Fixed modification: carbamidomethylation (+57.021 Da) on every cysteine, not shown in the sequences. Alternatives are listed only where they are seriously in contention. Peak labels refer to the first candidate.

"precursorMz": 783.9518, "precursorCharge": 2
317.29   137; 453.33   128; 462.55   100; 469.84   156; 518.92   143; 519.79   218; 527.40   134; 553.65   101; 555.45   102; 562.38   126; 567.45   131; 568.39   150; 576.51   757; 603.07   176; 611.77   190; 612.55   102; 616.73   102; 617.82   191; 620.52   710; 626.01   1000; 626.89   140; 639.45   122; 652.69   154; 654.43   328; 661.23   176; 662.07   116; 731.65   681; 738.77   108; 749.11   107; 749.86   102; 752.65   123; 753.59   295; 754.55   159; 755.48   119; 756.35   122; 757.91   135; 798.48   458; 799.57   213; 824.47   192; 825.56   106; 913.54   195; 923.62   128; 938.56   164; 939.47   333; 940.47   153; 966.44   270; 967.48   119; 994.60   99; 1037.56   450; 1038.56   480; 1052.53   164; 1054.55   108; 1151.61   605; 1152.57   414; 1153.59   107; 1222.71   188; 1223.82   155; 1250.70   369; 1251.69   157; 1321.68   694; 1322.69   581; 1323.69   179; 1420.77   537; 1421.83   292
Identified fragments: {"y3": 317.29, "y10": 913.54, "y13^2+": 620.52, "b6": 654.43, "b8": 798.48, "b10": 966.44, "b11": 1037.56, "b12": 1151.61, "b12^2+": 576.51, "b13": 1250.70, "b13^2+": 626.01, "b14": 1321.68, "b15": 1420.77, "y11-NH3": 1052.53, "a10": 938.56, "y13-NH3 or a13": 1222.71, "b8 13C": 799.57, "b10 13C": 967.48, "b12 13C": 1152.57, "b13 13C": 1251.69, "b14 13C": 1322.69, "b15 13C": 1421.83}
Candidates: {"VLDAVRGSPAANVAVK": 0.99}
Modified residues: none
Theoretical neutral mass: 1565.8889 Da
Mass error: +0.1 ppm
Share of listed intensity explained: 56%
Protein: Transthyretin (TTR, P27731)
Location: 39-54
Organism: Gallus gallus
Observed mass: 1565.889 Da

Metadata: The sample originates from Gallus gallus. Sample conditions: material: spermatozoa. Proteolysis was carried out with trypsin. Instrument: LTQ Orbitrap Velos. Expect fragment mass errors of up to 0.5 m/z.